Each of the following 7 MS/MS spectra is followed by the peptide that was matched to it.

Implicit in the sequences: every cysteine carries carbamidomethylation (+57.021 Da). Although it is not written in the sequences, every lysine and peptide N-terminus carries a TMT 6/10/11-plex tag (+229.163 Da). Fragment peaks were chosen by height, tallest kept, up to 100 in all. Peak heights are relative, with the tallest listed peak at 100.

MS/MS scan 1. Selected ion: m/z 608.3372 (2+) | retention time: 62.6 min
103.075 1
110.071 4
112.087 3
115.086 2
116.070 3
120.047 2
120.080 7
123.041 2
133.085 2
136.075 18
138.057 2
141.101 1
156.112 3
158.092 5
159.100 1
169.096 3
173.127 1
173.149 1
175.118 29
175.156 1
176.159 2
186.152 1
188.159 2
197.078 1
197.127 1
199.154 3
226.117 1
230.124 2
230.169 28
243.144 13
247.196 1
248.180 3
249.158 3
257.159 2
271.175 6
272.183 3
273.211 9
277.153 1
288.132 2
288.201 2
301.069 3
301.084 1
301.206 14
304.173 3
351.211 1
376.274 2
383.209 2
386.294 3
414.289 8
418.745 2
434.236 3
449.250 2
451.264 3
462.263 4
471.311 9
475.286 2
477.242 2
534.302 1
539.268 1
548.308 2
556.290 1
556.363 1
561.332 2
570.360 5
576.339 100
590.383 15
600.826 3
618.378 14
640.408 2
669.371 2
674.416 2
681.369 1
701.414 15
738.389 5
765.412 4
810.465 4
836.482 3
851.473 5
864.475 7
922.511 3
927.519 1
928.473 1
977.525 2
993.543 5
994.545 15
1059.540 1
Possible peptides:
1. ALGFM(ox)YIR (very strong)
PTMs: oxidation on M5
Calculated monoisotopic mass: 1214.6685 Da
Protein match: Pre-mRNA-splicing factor 38B (Prpf38b, Q80SY5)
Ions assigned: prec-CH4SO++ (576.339), y1+ (175.118), cleaved tag (230.169), Y immonium (136.075), b5-CH4SO+ (701.414), a4+ (590.383), b1+ (301.206), b4+ (618.378), b3+ (471.311), a1+ (273.211), b2+ (414.289), F immonium (120.080), b6-CH4SO+ (864.475), y2-NH3+ (271.175), y7-CH4SO+ (851.473), y1-NH3+ (158.092), y6-CH4SO+ (738.389), b5+ (765.412), y3-NH3+ (434.236), a2+ (386.294), y3+ (451.264), R-NH3 immonium (112.087), y2+ (288.201), b6+ (928.473), y4-CH4SO+ (534.302), y5-CH4SO+ (681.369)

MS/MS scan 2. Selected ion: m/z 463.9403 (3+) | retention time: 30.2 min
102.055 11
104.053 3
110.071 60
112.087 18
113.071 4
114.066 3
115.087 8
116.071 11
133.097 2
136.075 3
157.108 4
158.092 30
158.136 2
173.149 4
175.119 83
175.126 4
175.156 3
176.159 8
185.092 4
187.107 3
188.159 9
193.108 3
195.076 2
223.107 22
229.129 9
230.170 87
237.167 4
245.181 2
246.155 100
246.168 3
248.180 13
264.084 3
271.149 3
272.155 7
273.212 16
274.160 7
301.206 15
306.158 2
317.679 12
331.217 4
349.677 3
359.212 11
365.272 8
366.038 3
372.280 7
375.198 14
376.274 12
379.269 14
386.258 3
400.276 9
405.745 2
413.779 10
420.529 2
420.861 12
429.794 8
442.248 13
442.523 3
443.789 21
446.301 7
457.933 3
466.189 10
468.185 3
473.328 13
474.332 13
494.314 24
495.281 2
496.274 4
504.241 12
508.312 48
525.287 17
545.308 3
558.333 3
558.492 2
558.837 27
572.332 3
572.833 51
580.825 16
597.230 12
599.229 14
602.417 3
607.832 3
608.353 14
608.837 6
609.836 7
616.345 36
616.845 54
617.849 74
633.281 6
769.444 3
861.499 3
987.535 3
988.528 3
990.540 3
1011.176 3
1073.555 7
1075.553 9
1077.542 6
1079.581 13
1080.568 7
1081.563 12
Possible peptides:
1. AVKEEEAR (very strong)
PTMs: only the fixed ones
Calculated monoisotopic mass: 1388.8029 Da
Protein match: Ras-related protein Rab-27A (Rab27a, Q9ERI2)
Ions assigned: y2+ (246.155), cleaved tag (230.170), y1+ (175.119), b6++ (572.833), b5++ (508.312), internal KEE (616.345), y1-NH3+ (158.092), b4++ (443.789), R-NH3 immonium (112.087), a1+ (273.212), b1+ (301.206), b7++ (608.353), y3+ (375.198), b3++ (379.269), y4+ (504.241), E immonium (102.055), y2-NH3+ (229.129), b2+ (400.276), a2+ (372.280), y5+ (633.281), y1-H2O+ (157.108), y6+ (990.540), y7++ (545.308), prec-H2O+++ (457.933)

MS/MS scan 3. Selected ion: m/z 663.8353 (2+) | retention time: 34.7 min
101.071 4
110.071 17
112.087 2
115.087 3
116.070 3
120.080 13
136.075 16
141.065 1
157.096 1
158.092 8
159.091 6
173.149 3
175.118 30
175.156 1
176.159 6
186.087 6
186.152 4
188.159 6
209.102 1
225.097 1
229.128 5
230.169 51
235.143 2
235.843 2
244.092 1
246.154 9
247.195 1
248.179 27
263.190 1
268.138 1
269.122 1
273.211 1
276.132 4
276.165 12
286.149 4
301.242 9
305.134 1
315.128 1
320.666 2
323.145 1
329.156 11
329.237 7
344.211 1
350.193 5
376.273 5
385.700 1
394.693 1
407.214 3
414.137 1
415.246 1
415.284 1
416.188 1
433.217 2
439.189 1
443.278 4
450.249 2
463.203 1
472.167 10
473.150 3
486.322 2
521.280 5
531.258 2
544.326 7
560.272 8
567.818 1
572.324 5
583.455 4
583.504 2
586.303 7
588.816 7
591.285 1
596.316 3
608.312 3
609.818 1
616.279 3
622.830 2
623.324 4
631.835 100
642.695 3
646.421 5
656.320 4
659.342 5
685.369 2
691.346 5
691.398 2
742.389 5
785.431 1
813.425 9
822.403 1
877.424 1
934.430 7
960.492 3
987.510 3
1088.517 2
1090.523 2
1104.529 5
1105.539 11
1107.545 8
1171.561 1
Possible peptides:
1. VNEM(ox)SAFQR (very strong)
PTMs: oxidation on M4
Calculated monoisotopic mass: 1325.6601 Da
Protein match: Fatty acid CoA ligase Acsl3 (Acsl3, Q9CZW4)
Ions assigned: prec-CH4SO++ (631.835), cleaved tag (230.169), y1+ (175.118), F immonium (120.080), b6-CH4SO+ (813.425), a1+ (301.242), y1-NH3+ (158.092), b1+ (329.237), a3+ (544.326), y8-CH4SO+ (934.430), b3+ (572.324), y6-CH4SO+ (691.346), y4+ (521.280), b5-CH4SO+ (742.389), b2+ (443.278), Q immonium (101.071), y2-NH3+ (286.149), b7-CH4SO+ (960.492), y5+ (608.312), y3-NH3+ (433.217), R-NH3 immonium (112.087), a2+ (415.284), y5-NH3+ (591.285), b6+ (877.424)

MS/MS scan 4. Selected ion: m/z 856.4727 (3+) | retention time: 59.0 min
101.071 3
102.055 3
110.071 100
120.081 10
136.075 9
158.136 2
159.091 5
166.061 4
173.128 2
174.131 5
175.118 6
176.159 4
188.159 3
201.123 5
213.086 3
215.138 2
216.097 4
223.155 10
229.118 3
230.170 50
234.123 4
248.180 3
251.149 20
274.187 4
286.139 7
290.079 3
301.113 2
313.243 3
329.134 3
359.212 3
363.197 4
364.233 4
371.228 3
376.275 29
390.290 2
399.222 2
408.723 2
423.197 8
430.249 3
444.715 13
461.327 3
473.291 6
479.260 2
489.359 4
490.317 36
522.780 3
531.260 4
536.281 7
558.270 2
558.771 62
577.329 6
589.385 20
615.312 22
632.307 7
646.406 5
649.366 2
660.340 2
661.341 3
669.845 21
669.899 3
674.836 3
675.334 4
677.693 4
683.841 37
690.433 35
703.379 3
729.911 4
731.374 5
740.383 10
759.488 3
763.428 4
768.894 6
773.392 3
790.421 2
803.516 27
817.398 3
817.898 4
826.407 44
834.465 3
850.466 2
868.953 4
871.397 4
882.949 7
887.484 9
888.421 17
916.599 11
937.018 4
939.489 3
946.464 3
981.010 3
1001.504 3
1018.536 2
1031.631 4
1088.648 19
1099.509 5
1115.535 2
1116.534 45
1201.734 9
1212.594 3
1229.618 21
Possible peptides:
1. EREEDIDLHLGDILTVNK (very strong)
PTMs: only the fixed ones
Calculated monoisotopic mass: 2566.4008 Da
Protein match: Phosphatidylinositol 3-kinase regulatory subunit alpha (Pik3r1, P26450)
Ions assigned: H immonium (110.071), b7++ (558.771), cleaved tag (230.170), b7+ (1116.534), b12++ (826.407), b9++ (683.841), y2+ (490.317), y4+ (690.433), y1+ (376.275), y5+ (803.516), b8++ (615.312), b8+ (1229.618), internal LH (251.149), y3+ (589.385), y8+ (1088.648), b5+ (888.421), b5++ (444.715), y6+ (916.599), b10++ (740.383), internal LH-CO (223.155), y9+ (1201.734), internal HLGD (423.197), b13++ (882.949), internal LGD (286.139), y2-NH3+ (473.291), b11++ (768.894), b7-NH3+ (1099.509), b10-H2O++ (731.374), internal TV (201.123), internal LHL (364.233), b5-NH3+ (871.397), b9-NH3++ (675.334), b12-NH3++ (817.898), y7+ (1031.631), b12-H2O++ (817.398), b9-H2O++ (674.836), b6+ (1001.504), y10++ (669.899), b14++ (939.489), b4+ (773.392), b15-H2O++ (981.010), b1+ (359.212), internal DI (229.118), b8-NH3+ (1212.594), E immonium (102.055), y16-NH3++ (1018.536), internal TV-CO (173.128), internal LT (215.138), prec-H2O+++ (850.466), internal IDLH (479.260), internal LGDI (399.222)

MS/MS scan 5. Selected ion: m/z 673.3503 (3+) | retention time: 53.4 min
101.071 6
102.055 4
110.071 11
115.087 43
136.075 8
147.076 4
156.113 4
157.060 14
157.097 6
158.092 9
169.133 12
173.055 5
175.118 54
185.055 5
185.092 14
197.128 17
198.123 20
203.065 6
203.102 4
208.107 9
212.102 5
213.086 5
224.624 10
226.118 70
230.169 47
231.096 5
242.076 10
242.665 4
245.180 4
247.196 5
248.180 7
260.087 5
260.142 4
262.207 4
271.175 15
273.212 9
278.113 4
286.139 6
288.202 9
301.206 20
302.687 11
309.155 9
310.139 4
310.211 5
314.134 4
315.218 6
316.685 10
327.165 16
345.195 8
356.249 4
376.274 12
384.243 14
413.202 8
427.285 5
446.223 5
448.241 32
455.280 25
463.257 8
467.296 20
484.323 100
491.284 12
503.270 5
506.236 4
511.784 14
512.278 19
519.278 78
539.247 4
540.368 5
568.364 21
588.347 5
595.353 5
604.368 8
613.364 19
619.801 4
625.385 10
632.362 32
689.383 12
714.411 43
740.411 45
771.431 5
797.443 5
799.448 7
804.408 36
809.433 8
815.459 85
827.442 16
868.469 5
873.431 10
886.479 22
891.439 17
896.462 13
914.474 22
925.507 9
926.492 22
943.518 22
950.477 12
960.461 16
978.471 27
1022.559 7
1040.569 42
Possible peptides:
1. AM(ox)ALGDSSPQTTEPVLR (very strong)
PTMs: oxidation on M2
Calculated monoisotopic mass: 2017.0353 Da
Protein match: Z-DNA-binding protein 1 (Zbp1, Q9QY24)
Ions assigned: y4+ (484.323), y7+ (815.459), b3+ (519.278), internal PQ (226.118), y1+ (175.118), cleaved tag (230.169), b6-CH4SO+ (740.411), y6+ (714.411), y9+ (1040.569), b6+ (804.408), b4+ (632.362), b2+ (448.241), b8+ (978.471), b3-CH4SO+ (455.280), y8+ (943.518), b8-CH4SO+ (914.474), y8-NH3+ (926.492), b4-CH4SO+ (568.364), internal PQ-CO (198.123), b1+ (301.206), y4-NH3+ (467.296), y5+ (613.364), y9-NH3++ (512.278), b7+ (891.439), internal PV (197.128), internal PQT (327.165), b7-CH4SO+ (827.442), b8-H2O+ (960.461), y2-NH3+ (271.175), internal SP (185.092), b2-CH4SO+ (384.243), y9-H2O++ (511.784), b5+ (689.383), internal PV-CO (169.133), a8+ (950.477), a3+ (491.284), b5-CH4SO+ (625.385), internal GDS-H2O (242.076), b7-H2O+ (873.431), a1+ (273.212), y2+ (288.202), y1-NH3+ (158.092), internal PQT-H2O (309.155), y8-H2O+ (925.507), a4+ (604.368), y8-H2O++ (463.257), y9-H2O+ (1022.559), internal SP-CO (157.097), Q immonium (101.071), internal LGD (286.139), internal DS (203.065), internal GD (173.055), internal PVL (310.211), y5-H2O+ (595.353), internal GDS (260.087), internal TE-H2O (213.086), internal TE (231.096), internal DS-H2O (185.055), y7-H2O+ (797.443), E immonium (102.055), internal TT (203.102), y4++ (242.665)

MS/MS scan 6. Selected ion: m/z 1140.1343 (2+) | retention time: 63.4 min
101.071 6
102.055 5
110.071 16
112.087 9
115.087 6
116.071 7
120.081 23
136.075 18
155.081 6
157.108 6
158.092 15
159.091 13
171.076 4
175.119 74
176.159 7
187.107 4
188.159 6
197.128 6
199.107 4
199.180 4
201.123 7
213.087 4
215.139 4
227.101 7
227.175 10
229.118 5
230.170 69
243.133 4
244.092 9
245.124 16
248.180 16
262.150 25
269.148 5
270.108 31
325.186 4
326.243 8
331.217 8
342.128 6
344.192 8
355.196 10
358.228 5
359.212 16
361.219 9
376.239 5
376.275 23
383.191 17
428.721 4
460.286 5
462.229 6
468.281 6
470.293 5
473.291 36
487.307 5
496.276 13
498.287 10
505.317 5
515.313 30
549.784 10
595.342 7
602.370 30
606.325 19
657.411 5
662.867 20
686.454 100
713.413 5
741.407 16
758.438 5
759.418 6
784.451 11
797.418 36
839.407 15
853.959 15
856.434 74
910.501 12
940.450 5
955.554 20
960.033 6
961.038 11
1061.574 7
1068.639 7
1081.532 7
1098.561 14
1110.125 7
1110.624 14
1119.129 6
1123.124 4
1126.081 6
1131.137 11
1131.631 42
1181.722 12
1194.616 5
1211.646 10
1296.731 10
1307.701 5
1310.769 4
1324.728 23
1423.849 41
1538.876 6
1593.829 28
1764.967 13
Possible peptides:
1. ERPEDLELLPGDLLVVSR (very strong)
PTMs: only the fixed ones
Calculated monoisotopic mass: 2278.2736 Da
Protein match: Phosphatidylinositol 3-kinase regulatory subunit beta (Pik3r2, O08908)
Ions assigned: y6+ (686.454), y1+ (175.119), b5+ (856.434), cleaved tag (230.170), prec-NH3++ (1131.631), y13+ (1423.849), b12++ (797.418), internal PGD (270.108), b2+ (515.313), b12+ (1593.829), y2+ (262.150), b9+ (1324.728), b9++ (662.867), y9+ (955.554), internal LPGD (383.191), b4+ (741.407), b1+ (359.212), y2-NH3+ (245.124), b5-NH3+ (839.407), y1-NH3+ (158.092), b13++ (853.959), b7+ (1098.561), y16+ (1764.967), internal PGDLL (496.276), b14++ (910.501), y11+ (1181.722), y17++ (961.038), y7-NH3+ (784.451), prec-H2O++ (1131.137), internal LL (227.175), b8+ (1211.646), b2-NH3+ (498.287), a9+ (1296.731), R-NH3 immonium (112.087), y3+ (361.219), internal LLV (326.243), y3-NH3+ (344.192), a1+ (331.217), internal DL-CO (201.123), b7-NH3+ (1081.532), y10+ (1068.639), b3-NH3+ (595.342), internal PE (227.101), b15++ (960.033), internal PED (342.128), y1-H2O+ (157.108), y14+ (1538.876), internal PG (155.081), a4+ (713.413), b8-NH3+ (1194.616), b9-NH3+ (1307.701), E immonium (102.055), y4+ (460.286), internal DL (229.118), y12+ (1310.769), internal PE-CO (199.107), internal LE (243.133), internal VS (187.107), internal LL-CO (199.180), internal LE-CO (215.139)

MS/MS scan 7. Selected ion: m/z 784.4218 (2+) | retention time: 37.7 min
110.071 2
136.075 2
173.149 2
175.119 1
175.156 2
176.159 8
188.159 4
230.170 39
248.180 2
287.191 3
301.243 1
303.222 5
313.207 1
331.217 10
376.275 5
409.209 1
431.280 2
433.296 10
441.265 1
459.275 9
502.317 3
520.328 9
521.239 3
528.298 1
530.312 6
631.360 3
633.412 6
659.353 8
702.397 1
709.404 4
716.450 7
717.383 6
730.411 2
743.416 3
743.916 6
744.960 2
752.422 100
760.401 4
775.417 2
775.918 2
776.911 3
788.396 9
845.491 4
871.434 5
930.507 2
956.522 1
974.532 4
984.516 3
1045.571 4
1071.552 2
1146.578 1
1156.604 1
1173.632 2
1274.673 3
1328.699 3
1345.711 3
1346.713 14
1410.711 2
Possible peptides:
1. TQAEEM(ox)LSGK (very strong)
PTMs: oxidation on M6
Calculated monoisotopic mass: 1566.8329 Da
Protein match: Phosphatidylinositol 3-kinase regulatory subunit beta (Pik3r2, O08908)
Ions assigned: prec-CH4SO++ (752.422), cleaved tag (230.170), b1+ (331.217), y2+ (433.296), b2+ (459.275), y3+ (520.328), b5+ (788.396), b4+ (659.353), y5-CH4SO+ (716.450), b3+ (530.312), y4+ (633.412), y1+ (376.275), a1+ (303.222), b6-CH4SO+ (871.434), y6-CH4SO+ (845.491), y8-CH4SO+ (1045.571), y7-CH4SO+ (974.532), a5+ (760.401), a3+ (502.317), b7-CH4SO+ (984.516), a4+ (631.360), a2+ (431.280), b8-CH4SO+ (1071.552), y9-CH4SO+ (1173.632), prec-H2O++ isotope (775.918), prec-H2O++ (775.417), b2-H2O+ (441.265)

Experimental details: The sample was prepared from Mus musculus. Sample details: material: CD4+ T cell blasts; extract: streptavidin affinity purification; mixed: p110δ-AviTag vs control pull-down, unstimulated vs TCR-stimulated. Protein cleavage by trypsin. Instrument = Q Exactive Plus; fragmentation = HCD.